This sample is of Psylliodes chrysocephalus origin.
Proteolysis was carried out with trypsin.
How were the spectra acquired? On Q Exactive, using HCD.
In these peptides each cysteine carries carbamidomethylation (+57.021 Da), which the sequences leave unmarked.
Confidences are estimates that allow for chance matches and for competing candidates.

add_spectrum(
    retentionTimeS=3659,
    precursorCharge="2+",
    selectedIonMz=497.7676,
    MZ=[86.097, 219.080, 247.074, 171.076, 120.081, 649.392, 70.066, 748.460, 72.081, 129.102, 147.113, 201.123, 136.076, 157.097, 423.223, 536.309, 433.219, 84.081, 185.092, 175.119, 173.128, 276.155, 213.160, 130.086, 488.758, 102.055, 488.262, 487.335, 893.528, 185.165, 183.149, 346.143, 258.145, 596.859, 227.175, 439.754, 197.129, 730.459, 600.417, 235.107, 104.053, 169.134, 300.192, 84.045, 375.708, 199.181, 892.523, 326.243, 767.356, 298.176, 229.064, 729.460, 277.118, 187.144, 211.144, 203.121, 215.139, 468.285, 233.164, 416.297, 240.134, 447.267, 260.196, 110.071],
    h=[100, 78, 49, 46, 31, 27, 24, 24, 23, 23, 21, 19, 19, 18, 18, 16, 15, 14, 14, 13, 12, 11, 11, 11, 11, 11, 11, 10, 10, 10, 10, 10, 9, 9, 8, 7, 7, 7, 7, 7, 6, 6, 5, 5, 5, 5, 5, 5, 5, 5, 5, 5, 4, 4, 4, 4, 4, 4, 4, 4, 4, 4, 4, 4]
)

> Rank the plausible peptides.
{"DMVLLFEK": 0.99}

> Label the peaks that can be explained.
immonium V at 72.081, immonium E-H2O at 84.045, immonium K-NH3 at 84.081, immonium L/I at 86.097, immonium E at 102.055, immonium M at 104.053, immonium F at 120.081, y1-H2O at 129.102, y1-NH3 at 130.086, y1 at 147.113, internal VL-CO at 185.165, internal LL-CO at 199.181, internal VL at 213.160, a2 at 219.080, internal LL at 227.175, b2-H2O at 229.064, b2 at 247.074, y2-H2O at 258.145, y2 at 276.155, internal FE at 277.118, internal VLL at 326.243, b3 at 346.143, y3 at 423.223, p-H2O++ at 488.758, y4 at 536.309, y5 at 649.392, y6 at 748.460
Likely co-fragmented peptide: SPISLVYEIALKR [z=3] - y1 at 175.119, b2 at 185.092, b3 at 298.176, y3 at 416.297, y4 at 487.335, y5 at 600.417, y6 at 729.460, y7 at 892.523